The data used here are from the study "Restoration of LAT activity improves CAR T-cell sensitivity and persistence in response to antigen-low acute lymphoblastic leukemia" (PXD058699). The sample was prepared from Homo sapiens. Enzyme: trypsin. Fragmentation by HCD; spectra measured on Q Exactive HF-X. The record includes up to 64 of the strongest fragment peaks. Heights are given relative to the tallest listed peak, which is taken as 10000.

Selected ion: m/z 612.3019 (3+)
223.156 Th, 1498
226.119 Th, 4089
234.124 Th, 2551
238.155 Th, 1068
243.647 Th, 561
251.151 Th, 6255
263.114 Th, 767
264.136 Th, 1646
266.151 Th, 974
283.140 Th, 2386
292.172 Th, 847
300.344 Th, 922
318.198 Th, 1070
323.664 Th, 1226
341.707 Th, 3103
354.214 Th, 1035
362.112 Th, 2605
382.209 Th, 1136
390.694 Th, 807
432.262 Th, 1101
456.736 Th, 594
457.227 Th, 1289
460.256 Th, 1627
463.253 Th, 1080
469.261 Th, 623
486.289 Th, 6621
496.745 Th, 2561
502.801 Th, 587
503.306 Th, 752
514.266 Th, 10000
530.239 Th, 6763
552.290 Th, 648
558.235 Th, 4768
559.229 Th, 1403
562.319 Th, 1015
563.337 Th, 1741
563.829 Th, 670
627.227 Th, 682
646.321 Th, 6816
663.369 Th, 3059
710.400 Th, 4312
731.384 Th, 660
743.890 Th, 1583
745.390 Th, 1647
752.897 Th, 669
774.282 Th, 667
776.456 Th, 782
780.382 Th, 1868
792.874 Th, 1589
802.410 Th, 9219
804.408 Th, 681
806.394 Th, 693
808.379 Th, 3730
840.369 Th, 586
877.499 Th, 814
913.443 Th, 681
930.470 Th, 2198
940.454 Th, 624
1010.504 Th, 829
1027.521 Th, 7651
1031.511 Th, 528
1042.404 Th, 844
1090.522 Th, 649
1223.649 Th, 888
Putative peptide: LHPPS[+79.9663]PVPQGVC[+57.0215]PAHR[+6.0201]
Probability correct: 0.99
Formula: C71[13C]6H122N25O23PS | Precursor error: +1.8 ppm | Share of listed intensity explained: 66% | Backbone bonds with an ion: 9 of 15 | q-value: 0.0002 | From protein: E3 ubiquitin-protein ligase TRIM11 (TRIM11, Q96F44) | Species: Homo sapiens | Observed mass: 1833.884 Da | Order not shown by the fragments: L1-H2, P3-S5, P6-V7, P13-A14, H15-R16
Identified fragments:
223.156 Th, 1498 a2
226.119 Th, 4089 internal-PQ
234.124 Th, 2551 ?
238.155 Th, 1068 ?
243.647 Th, 561 y4^2+
251.151 Th, 6255 b2
263.114 Th, 767 ?
264.136 Th, 1646 ?
266.151 Th, 974 ?
283.140 Th, 2386 internal-PQG
292.172 Th, 847 ?
300.344 Th, 922 ?
318.198 Th, 1070 y2
323.664 Th, 1226 y5^2+
341.707 Th, 3103 ?
354.214 Th, 1035 ?
362.112 Th, 2605 internal-PPS[+79.9663]
382.209 Th, 1136 internal-VPQG
390.694 Th, 807 ?
432.262 Th, 1101 ?
456.736 Th, 594 ?
457.227 Th, 1289 y8-NH3^2+
460.256 Th, 1627 ?
463.253 Th, 1080 ?
469.261 Th, 623 y4-NH3
486.289 Th, 6621 y4
496.745 Th, 2561 ?
502.801 Th, 587 ?
503.306 Th, 752 ?
514.266 Th, 10000 y9^2+
530.239 Th, 6763 ?
552.290 Th, 648 ?
558.235 Th, 4768 internal-PPS[+79.9663]PV
559.229 Th, 1403 ?
562.319 Th, 1015 ?
563.337 Th, 1741 ?
563.829 Th, 670 ?
627.227 Th, 682 ?
646.321 Th, 6816 y5
663.369 Th, 3059 ?
710.400 Th, 4312 b7-H3PO4
731.384 Th, 660 ?
743.890 Th, 1583 y14-H3PO4^2+
745.390 Th, 1647 y6
752.897 Th, 669 ?
774.282 Th, 667 ?
776.456 Th, 782 ?
780.382 Th, 1868 a7
792.874 Th, 1589 y14^2+
802.410 Th, 9219 y7
804.408 Th, 681 ?
806.394 Th, 693 ?
808.379 Th, 3730 b7
840.369 Th, 586 ?
877.499 Th, 814 ?
913.443 Th, 681 y8-NH3
930.470 Th, 2198 y8
940.454 Th, 624 ?
1010.504 Th, 829 y9-NH3
1027.521 Th, 7651 y9
1031.511 Th, 528 ?
1042.404 Th, 844 ?
1090.522 Th, 649 b10
1223.649 Th, 888 y11